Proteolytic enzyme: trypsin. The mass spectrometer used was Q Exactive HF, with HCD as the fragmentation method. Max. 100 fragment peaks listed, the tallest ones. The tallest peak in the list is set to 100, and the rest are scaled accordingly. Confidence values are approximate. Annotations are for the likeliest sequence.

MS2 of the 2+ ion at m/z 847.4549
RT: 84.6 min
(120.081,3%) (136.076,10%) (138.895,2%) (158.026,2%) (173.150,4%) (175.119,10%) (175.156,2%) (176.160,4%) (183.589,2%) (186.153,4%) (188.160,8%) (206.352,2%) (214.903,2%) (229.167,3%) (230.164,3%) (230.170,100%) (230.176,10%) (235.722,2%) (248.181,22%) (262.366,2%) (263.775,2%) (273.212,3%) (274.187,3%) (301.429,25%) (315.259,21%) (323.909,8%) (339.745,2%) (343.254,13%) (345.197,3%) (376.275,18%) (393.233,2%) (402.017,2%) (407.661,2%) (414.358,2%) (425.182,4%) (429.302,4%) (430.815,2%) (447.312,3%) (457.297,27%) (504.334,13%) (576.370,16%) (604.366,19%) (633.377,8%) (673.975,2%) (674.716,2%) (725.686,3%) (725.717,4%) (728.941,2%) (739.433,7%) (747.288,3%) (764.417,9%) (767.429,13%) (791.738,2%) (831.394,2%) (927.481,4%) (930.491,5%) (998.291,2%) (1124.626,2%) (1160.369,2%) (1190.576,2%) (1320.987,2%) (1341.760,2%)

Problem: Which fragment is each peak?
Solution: [(376.275, "y1 +K[TMT6plex]"), (447.312, "y2 +A"), (504.334, "y3 +G"), (633.377, "y4 +E"), (764.417, "y5 +M"), (927.481, "y6 +Y"), (343.254, "b1 +[TMT6plex]-I"), (457.297, "b2 +N"), (604.366, "b3 +F"), (767.429, "b4 +Y"), (930.491, "b5 +Y"), (1190.576, "b7 +ME"), (315.259, "a1"), (429.302, "a2"), (576.370, "a3"), (739.433, "a4"), (425.182, "int. NFY"), (120.081, "imm(F)"), (136.076, "imm(Y)"), (230.170, "whole tag")]

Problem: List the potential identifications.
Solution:
- [TMT6plex]-INFYYMEGAK[TMT6plex] | 0.99

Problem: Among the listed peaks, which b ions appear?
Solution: b1, b2, b3, b4, b5 and b7.

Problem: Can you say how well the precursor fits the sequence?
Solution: The expected m/z is 847.4548, making the error +0.1 ppm.

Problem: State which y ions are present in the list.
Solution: y1, y2, y3, y4, y5 and y6.

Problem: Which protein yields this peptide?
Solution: Sodium channel protein type 7 subunit alpha (Scn7a, B1AYL1), residues 294 to 303.